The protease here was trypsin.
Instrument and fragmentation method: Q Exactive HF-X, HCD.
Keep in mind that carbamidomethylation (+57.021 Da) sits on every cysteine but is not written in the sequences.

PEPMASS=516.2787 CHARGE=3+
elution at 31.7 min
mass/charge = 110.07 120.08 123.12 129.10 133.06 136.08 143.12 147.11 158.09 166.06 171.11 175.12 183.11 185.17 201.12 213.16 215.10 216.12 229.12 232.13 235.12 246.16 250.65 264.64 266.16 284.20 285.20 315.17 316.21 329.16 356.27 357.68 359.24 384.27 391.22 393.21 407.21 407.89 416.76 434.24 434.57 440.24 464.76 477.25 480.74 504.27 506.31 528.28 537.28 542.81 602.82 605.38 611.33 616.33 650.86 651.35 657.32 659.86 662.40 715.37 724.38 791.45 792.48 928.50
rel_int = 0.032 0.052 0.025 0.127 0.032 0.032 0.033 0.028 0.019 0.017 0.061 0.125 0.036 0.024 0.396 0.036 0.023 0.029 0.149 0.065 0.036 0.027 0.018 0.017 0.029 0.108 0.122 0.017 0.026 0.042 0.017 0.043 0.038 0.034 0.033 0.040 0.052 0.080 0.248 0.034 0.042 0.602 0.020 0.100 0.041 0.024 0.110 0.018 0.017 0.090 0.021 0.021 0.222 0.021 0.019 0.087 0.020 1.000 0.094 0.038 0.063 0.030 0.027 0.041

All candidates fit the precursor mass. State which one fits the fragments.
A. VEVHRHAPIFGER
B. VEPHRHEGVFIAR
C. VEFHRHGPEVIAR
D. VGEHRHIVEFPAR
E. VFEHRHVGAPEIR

Answer: B

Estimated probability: 0.99
Peak annotations: y_1 = 175.12, y_2 = 246.16, y_3 = 359.24, y_4 = 506.31, y_5 = 605.38, y_6 = 662.40, y_7 = 791.45, y_8 = 928.50, y_8^2+ = 464.76, y_9^2+ = 542.81, y_10^2+ = 611.33, y_10^3+ = 407.89, y_11^2+ = 659.86, y_11^3+ = 440.24, y_12^2+ = 724.38, b_2 = 229.12, b_11^2+ = 651.35, y_1-NH3 = 158.09, y_10-NH3^2+ = 602.82, y_11-H2O^2+ = 650.86, y_12-H2O^2+ = 715.37, a_2 = 201.12, internal PH = 235.12, internal PHR = 391.22, internal PHRH = 528.28, internal PHRHE = 657.32, immonium H = 110.07, immonium F = 120.08